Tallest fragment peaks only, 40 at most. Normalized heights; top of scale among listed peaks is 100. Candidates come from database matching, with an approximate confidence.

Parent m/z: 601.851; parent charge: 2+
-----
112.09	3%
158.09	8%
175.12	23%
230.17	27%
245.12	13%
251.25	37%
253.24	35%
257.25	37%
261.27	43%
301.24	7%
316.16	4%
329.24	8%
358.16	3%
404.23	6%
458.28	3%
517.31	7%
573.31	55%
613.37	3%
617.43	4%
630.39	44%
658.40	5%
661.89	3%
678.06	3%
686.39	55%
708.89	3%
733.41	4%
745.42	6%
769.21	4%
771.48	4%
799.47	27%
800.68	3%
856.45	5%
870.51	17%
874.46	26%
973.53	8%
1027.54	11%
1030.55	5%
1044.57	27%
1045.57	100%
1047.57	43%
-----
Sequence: (tmt)-VEDLLAASR
Confidence: almost certain, 99%
PTMs: a TMT 6/10/11-plex tag on the N-terminus; Calculated mass: 1201.6869 Da; Cleavages seen: 7 of 8; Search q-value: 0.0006; Source protein: Rootletin (MGAL_10B030738, A0A8B6DTX0); Protein positions: 118-126; Organism: Mytilus galloprovincialis; Neutral mass: 1201.687 Da
Fragment ions: {"b4": 686.39, "b3": 573.31, "y6": 630.39, "whole tag": 230.17, "b5": 799.47, "y8": 874.46, "y1": 175.12, "b6": 870.51, "y2-NH3": 245.12, "b1": 329.24, "y1-NH3": 158.09, "y5": 517.31, "a1": 301.24, "y7": 745.42, "y4": 404.23, "a4": 658.40, "y8-H2O": 856.45, "y3-NH3": 316.16, "a5": 771.48, "immonium R-NH3": 112.09, "b2": 458.28, "int. EDL": 358.16, "y6-NH3": 613.37}

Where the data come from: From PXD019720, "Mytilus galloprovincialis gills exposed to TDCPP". Source organism: Mytilus galloprovincialis. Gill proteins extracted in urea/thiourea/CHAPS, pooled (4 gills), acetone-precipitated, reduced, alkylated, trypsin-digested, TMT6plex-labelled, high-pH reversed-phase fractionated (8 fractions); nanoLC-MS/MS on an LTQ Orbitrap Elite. Experimental condition: run type: fraction series; material: gills; mixed conditions: control, solvent control (acetone) and TDCPP 10 µg/L at 7 and 28 days; extract: high pH reversed-phase peptide fraction; fraction: fraction 4. The digesting enzyme was trypsin. Instrument of acquisition: LTQ Orbitrap Elite.